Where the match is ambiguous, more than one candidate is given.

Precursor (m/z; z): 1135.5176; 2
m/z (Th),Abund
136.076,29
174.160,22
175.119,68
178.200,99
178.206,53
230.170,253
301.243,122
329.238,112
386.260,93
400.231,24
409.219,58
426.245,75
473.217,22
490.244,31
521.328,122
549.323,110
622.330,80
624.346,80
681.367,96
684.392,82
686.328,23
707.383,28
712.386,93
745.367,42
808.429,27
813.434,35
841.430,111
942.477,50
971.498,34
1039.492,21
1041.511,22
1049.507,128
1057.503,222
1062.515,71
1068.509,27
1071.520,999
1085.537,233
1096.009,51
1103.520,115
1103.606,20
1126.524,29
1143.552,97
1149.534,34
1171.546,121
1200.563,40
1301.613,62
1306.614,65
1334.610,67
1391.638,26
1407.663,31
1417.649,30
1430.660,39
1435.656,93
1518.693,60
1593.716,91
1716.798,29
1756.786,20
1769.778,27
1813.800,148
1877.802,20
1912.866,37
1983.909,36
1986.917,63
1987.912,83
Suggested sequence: [+229.1629]-VGYYETDNYTM[+15.9949]PTPAM[+15.9949]R, confident
Modified residues: a TMT 6/10/11-plex tag on the N-terminus, oxidation on M11 and oxidation on M16 | Mass error: -1.2 ppm | Bonds covered: 12 of 16 | Protein: Fatty-acid amide hydrolase 1 (Faah, O08914) | Residues: 327-343 | Protein's organism: Mus musculus | Observed mass: 2269.021 Da
Fragment ions: immonium Y 136.076, y1 175.119, tag ion 230.170, a1 301.243, b1 329.238, b2 386.260, y4-CH4SO 426.245, y4-NH3 473.217, y4 490.244, a3 521.328, b3 549.323, y6-CH4SO 624.346, a4 684.392, b4 712.386, a5 813.434, b5 841.430, b6 942.477, b7-H2O 1039.492, b7 1057.503, precursor-CH4SO 2+ 1103.520, a8 1143.552, y10-CH4SO 1149.534, b8 1171.546, a9 1306.614, b9 1334.610, a10 1407.663, b10-H2O 1417.649, b10 1435.656, b11-CH4SO 1518.693, b13-CH4SO 1716.798, y16-CH4SO 1877.802

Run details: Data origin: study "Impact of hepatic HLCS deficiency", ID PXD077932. This sample is of Mus musculus origin. Proteolytic enzyme: trypsin. The instrument was Orbitrap Fusion Lumos, and the fragmentation method was HCD.